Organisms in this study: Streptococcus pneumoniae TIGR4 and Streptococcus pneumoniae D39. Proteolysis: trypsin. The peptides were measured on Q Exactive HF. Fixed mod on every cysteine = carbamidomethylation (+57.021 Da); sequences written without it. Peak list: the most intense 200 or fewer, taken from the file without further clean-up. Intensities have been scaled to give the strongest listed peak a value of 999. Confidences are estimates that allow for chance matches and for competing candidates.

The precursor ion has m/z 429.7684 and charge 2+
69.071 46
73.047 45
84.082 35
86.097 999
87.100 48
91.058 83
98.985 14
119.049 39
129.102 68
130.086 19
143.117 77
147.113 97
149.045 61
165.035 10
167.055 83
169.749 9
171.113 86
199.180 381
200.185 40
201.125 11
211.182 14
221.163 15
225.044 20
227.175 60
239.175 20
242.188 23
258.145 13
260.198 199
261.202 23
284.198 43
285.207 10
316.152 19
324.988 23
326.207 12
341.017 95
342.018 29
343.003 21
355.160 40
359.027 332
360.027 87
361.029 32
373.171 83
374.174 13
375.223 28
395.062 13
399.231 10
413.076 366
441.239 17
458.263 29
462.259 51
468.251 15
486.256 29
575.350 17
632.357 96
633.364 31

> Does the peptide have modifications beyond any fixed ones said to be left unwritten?
No, there is none to report.

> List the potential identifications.
1. ILGISDLK, almost certain

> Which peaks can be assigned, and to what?
84.082 imm. K-NH3, 86.097 imm. L/I, 87.100 imm. L/I isotope, 129.102 y1-H2O, 130.086 y1-NH3, 143.117 internal-LG-CO, 147.113 y1, 171.113 internal-LG, 199.180 a2, 200.185 a2 isotope, 201.125 internal-IS, 227.175 b2, 242.188 y2-H2O, 258.145 internal-GIS, 260.198 y2, 261.202 y2 isotope, 284.198 b3, 316.152 internal-ISD, 373.171 internal-GISD, 374.174 internal-GISD isotope, 375.223 y3, 462.259 y4, 575.350 y5, 632.357 y6, 633.364 y6 isotope

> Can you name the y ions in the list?
y1, y2, y3, y4, y5 and y6.

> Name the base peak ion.
Ion: imm. L/I. m/z: 86.097. Corresponds to the immonium ion of leucine or isoleucine.

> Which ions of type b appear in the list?
b2 and b3.

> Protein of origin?
Oligoendopeptidase F (pepF, A0A0H2ZL72, Streptococcus pneumoniae), residues 291 to 298.